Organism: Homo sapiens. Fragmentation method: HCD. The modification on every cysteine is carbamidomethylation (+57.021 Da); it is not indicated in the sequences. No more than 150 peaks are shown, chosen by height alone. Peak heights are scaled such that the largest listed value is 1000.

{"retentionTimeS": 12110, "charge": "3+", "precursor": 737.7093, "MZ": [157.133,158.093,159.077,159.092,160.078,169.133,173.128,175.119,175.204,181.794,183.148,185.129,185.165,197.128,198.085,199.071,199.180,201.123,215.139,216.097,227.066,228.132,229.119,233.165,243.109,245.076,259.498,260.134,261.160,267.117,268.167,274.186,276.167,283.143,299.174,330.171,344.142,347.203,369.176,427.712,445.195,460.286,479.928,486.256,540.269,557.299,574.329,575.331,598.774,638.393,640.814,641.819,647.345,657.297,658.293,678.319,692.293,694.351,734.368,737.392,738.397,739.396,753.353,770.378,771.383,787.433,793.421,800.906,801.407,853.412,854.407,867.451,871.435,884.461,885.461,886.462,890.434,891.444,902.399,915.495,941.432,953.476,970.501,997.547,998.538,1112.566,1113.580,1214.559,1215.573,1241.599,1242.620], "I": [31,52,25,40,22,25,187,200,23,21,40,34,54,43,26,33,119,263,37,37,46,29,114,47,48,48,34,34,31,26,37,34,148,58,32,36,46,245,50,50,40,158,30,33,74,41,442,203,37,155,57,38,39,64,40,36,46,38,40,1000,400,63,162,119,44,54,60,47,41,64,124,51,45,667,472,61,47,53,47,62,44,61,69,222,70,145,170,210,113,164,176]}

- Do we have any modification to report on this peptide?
  None to report.

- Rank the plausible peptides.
  AGNQGTQITVEDLFYNIATR [high]

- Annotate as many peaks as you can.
  int. IA-CO (157.133), y1-NH3+ (158.093), int. GT (159.077), int. TV-CO (173.128), y1+ (175.119), int. IA (185.129), int. IT-H2O (197.128), int. TV (201.123), int. IT (215.139), int. ED-H2O (227.066), int. VE (229.119), int. LF-CO (233.165), b3+ (243.109), int. ED (245.076), int. LF (261.160), y2+ (276.167), int. NIA (299.174), y3-NH3+ (330.171), int. VED (344.142), y3+ (347.203), int. TVED (445.195), y4+ (460.286), y5-NH3+ (557.299), y5+ (574.329), y5+ M+1 (575.331), b7+ (657.297), b8-NH3+ (753.353), b8+ (770.378), b8+ M+1 (771.383), b9-H2O+ (853.412), b9-NH3+ (854.407), b9+ (871.435), y7+ (884.461), y7+ M+1 (885.461), y7+ M+2 (886.462), b10-NH3+ (953.476), b10+ (970.501), y8+ (997.547), y9+ (1112.566), b12+ (1214.559), b12+ M+1 (1215.573), y10+ (1241.599)